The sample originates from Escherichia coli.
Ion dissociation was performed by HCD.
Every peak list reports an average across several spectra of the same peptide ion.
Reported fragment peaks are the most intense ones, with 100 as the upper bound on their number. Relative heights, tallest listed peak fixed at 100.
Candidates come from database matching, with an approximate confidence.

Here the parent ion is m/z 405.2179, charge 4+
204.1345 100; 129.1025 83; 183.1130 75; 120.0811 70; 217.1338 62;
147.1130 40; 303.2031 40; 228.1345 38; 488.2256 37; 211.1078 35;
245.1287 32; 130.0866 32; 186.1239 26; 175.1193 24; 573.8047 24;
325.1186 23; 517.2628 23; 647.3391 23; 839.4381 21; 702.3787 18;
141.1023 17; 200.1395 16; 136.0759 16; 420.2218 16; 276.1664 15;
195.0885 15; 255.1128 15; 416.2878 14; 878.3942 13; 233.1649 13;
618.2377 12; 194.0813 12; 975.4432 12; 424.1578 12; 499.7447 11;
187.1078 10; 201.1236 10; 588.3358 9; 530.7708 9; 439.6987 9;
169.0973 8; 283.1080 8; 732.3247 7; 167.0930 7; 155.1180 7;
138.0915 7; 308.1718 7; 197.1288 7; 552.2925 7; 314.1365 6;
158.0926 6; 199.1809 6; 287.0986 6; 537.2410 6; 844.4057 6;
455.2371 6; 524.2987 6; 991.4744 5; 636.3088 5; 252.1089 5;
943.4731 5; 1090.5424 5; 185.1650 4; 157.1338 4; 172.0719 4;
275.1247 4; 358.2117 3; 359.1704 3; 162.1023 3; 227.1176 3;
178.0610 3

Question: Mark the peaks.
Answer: y1 at 147.11; y2 at 204.13; y3 at 303.20; y4 at 416.29; y6 at 588.34; y7 at 702.38; y8 at 839.44; y8^2+ at 420.22; y10^2+ at 517.26; y11^2+ at 573.80; y12^2+ at 647.34; b2 at 228.13; y1-H2O at 129.10; y1-NH3 at 130.09; y2-H2O at 186.12; y2-NH3 at 187.11; b2-NH3 at 211.11; a2 at 200.14; GH-CO internal at 167.09; NG internal at 172.07; GH internal at 195.09; PF-CO internal at 217.13; PF internal at 245.13; HN internal at 252.11; HH internal at 275.12; NGD internal at 287.10; IGH internal at 308.17; PFI internal at 358.21; NPF internal at 359.17; HNGD internal at 424.16; FIGH internal at 455.24; PFIGH internal at 552.29; imm(F) at 120.08

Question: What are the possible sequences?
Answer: LNPFIGHHNGDIVGK 0.99

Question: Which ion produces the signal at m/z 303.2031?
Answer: Peak at m/z 303.2031, assigned y3: the last 3 residues (VGK), charge 1+.

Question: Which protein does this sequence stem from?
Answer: Aspartate ammonia-lyase (aspA, P0AC38), residues 415 to 429.

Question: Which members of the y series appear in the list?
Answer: y1, y2, y3, y4, y6, y7, y8, y10, y11 and y12.